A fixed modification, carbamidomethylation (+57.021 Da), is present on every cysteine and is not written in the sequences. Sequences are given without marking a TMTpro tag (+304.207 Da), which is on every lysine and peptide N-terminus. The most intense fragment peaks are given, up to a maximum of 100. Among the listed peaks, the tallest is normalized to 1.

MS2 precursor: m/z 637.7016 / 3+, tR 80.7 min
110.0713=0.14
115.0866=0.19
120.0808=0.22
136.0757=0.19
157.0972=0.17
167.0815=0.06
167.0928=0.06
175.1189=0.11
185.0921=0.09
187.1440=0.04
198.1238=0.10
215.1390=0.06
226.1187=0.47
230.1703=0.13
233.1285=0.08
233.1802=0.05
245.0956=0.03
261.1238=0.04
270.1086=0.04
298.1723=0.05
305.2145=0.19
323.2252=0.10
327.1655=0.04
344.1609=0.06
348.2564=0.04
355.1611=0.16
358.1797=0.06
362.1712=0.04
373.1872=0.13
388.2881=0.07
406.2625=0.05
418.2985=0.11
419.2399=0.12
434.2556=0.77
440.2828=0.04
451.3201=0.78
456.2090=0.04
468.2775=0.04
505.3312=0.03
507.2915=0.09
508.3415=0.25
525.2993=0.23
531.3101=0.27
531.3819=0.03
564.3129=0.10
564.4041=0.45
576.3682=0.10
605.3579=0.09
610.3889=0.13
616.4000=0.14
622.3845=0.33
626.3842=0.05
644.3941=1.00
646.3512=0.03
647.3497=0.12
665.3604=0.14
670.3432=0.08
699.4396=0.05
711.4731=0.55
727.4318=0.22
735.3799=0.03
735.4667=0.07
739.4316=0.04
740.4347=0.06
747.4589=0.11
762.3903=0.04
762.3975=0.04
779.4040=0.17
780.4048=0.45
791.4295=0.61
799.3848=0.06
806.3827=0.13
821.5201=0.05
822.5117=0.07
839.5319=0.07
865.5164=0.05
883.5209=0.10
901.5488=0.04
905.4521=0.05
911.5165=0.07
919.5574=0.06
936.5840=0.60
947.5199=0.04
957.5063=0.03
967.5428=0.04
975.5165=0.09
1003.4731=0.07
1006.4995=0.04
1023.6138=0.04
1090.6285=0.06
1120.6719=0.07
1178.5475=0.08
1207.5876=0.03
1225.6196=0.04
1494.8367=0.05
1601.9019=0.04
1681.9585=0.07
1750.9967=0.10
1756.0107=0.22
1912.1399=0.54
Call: EPLM[Oxidation]PSPQFIK (almost certain)
Calculated mass: 1910.0833 Da; Precursor error: -0.1 ppm; Matched intensity: 54%; Bonds covered: 10 of 10; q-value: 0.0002; Neutral mass: 1910.083 Da; Residues whose order the peaks leave open: none
Peak assignments: 451.3201: y1 | 564.4041: y2 | 711.4731: y3 | 839.5319: y4 | 936.5840: y5 | 1023.6138: y6 | 1120.6719: y7 | 739.4316: y10^2 | 434.2556: b1 | 531.3101: b2 | 644.3941: b3 | 791.4295: b4 | 975.5165: b6 | 821.5201: y4-H2O | 822.5117: y4-NH3 | 919.5574: y5-NH3 | 626.3842: b3-H2O | 727.4318: b4-CH4SO | 911.5165: b6-CH4SO | 957.5063: b6-H2O | 406.2625: a1 | 616.4000: a3 | 947.5199: a6 | 157.0972: internal PS-CO | 167.0815: internal PS-H2O | 185.0921: internal PS | 198.1238: internal PQ-CO | 226.1187: internal PQ | 245.0956: internal M[Oxidation]P | 358.1797: internal PLM[Oxidation] | 373.1872: internal PQF | 120.0808: imm(F) | 305.2145: cleaved tag

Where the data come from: Taxonomy: Rattus norvegicus. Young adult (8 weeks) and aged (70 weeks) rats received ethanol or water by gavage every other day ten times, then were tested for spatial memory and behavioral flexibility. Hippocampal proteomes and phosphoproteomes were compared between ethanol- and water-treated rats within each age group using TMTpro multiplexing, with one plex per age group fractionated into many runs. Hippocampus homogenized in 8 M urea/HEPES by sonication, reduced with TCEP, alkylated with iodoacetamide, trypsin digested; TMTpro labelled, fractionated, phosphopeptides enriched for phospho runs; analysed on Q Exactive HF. Conditions of this sample: material: hippocampus; time: young adult (8 weeks old at start); tmt mix: ethanol gavage and water gavage rats; fraction: 6. Protease: trypsin. For these measurements the instrument was Q Exactive HF.